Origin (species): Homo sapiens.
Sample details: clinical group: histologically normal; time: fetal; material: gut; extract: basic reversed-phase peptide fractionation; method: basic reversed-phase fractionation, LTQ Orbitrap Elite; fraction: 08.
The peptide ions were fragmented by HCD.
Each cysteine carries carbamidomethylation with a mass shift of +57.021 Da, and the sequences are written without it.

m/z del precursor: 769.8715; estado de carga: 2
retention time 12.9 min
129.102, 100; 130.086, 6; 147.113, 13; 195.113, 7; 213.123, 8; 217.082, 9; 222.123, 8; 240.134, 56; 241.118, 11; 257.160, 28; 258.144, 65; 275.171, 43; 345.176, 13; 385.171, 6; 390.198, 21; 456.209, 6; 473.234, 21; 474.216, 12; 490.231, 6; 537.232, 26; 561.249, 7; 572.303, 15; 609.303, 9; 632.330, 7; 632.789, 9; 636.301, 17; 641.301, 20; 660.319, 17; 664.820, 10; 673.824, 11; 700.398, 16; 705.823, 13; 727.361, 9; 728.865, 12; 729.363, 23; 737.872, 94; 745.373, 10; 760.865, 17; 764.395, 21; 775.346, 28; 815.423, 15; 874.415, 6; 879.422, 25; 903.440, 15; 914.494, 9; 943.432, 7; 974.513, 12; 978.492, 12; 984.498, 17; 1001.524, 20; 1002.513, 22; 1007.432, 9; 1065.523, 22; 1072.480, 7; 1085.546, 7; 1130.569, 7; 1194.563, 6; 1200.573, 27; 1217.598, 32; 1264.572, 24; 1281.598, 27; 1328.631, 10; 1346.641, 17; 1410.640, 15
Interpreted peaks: [(147.113, "y1"), (275.171, "y2"), (390.198, "y3"), (537.232, "y4"), (636.301, "y5"), (764.395, "y6"), (879.422, "y7"), (978.492, "y8"), (1065.523, "y9"), (1194.563, "y10"), (1281.598, "y11"), (641.301, "y11++"), (1410.640, "y12"), (705.823, "y12++"), (258.144, "b2"), (345.176, "b3"), (474.216, "b4"), (561.249, "b5"), (660.319, "b6"), (775.346, "b7"), (903.440, "b8"), (1002.513, "b9"), (1264.572, "b11"), (632.789, "b11++"), (129.102, "y1-H2O"), (130.086, "y1-NH3"), (257.160, "y2-H2O"), (473.234, "y4-CH4SO"), (572.303, "y5-CH4SO"), (700.398, "y6-CH4SO"), (815.423, "y7-CH4SO"), (914.494, "y8-CH4SO"), (1001.524, "y9-CH4SO"), (1130.569, "y10-CH4SO"), (1217.598, "y11-CH4SO"), (609.303, "y11-CH4SO++"), (1346.641, "y12-CH4SO"), (673.824, "y12-CH4SO++"), (240.134, "b2-H2O"), (241.118, "b2-NH3"), (456.209, "b4-H2O"), (984.498, "b9-H2O"), (1085.546, "b10-CH4SO"), (1200.573, "b11-CH4SO"), (1328.631, "b12-CH4SO"), (974.513, "a9"), (737.872, "precursor-CH4SO++"), (760.865, "precursor-H2O++"), (217.082, "internal-ES"), (490.231, "internal-DKVM[Oxidation]")]
Hits:
1. KESESVDKVM[Oxidation]DQK (0.99)
Modifications: oxidation on M10 | Chemical formula: C62H107N17O26S | Error: -0.6 ppm | Intensity explained: 89% | Backbone bonds with an ion: 12 of 12